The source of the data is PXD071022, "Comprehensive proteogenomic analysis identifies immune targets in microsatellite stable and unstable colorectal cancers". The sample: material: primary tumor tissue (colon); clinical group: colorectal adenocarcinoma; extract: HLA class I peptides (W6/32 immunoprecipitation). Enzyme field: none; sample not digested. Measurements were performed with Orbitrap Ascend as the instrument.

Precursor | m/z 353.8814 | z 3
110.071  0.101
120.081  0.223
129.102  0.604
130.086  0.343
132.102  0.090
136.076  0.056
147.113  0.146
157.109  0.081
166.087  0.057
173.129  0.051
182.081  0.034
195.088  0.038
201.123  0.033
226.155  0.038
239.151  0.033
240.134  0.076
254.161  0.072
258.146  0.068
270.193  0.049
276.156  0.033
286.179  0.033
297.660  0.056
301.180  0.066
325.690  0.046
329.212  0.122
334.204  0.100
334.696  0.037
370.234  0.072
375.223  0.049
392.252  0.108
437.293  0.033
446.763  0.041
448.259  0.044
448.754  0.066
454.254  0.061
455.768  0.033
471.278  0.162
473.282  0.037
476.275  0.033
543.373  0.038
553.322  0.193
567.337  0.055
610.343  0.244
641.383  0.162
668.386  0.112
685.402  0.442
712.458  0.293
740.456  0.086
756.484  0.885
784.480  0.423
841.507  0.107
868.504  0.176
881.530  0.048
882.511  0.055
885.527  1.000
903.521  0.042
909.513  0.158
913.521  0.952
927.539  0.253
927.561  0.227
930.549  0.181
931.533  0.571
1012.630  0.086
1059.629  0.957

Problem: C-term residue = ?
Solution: Lysine [K].

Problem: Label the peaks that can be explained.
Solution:
147.113: y1
276.156: y2
375.223: y3
476.275: y4
903.521: y8
471.278: b4
784.480: b7
913.521: b8
129.102: y1-H2O
130.086: y1-NH3
258.146: y2-H2O
286.179: y5-H2O²⁺
454.254: b4-NH3
567.337: b5-NH3
668.386: b6-NH3
334.204: b6-H2O²⁺
334.696: b6-NH3²⁺
448.259: b8-H2O²⁺
448.754: b8-NH3²⁺
756.484: a7
885.527: a8
1059.629: parent

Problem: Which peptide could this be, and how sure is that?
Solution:
- RTGRITVEK (secure)

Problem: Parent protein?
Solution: Plectin (PLEC, Q15149), residues 3083 to 3091.